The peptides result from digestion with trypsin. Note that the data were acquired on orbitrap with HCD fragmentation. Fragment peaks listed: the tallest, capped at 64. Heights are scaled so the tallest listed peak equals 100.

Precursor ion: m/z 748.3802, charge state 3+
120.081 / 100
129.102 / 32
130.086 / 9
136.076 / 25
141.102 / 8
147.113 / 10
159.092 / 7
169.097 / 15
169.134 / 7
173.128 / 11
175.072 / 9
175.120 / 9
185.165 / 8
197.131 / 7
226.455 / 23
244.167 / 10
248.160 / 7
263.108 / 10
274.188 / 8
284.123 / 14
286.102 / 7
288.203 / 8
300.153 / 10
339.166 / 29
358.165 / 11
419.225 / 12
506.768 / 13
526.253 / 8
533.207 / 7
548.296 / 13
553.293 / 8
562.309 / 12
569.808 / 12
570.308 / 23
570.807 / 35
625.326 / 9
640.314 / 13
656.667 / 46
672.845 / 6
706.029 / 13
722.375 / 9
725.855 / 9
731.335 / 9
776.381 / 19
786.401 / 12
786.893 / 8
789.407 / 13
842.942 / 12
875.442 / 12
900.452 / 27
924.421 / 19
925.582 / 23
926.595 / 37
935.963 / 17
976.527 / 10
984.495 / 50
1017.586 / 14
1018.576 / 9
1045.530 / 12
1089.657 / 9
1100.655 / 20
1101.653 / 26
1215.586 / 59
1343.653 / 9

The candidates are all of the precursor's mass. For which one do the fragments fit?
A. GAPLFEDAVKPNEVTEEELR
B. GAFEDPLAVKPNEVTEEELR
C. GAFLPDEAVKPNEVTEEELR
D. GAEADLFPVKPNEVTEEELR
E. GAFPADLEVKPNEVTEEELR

Candidate E, GAFPADLEVKPNEVTEEELR. How many b and y ions match? 6 for A, 7 for B, 7 for C, 6 for D and 10 for E.

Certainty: high
What each peak is:
| m/z | ion |
|---|---|
| 175.120 | y1 |
| 288.203 | y2 |
| 776.381 | y6 |
| 875.442 | y7 |
| 1215.586 | y10 |
| 786.401 | y13^2 |
| 842.942 | y14^2 |
| 935.963 | y16^2 |
| 984.495 | y17^2 |
| 656.667 | y17^3 |
| 900.452 | b9 |
| 725.855 | b14-17^2 |
| 284.123 | PAD internal |
| 300.153 | ADL internal |
| 526.253 | PADLE internal |
| 120.081 | imm. F |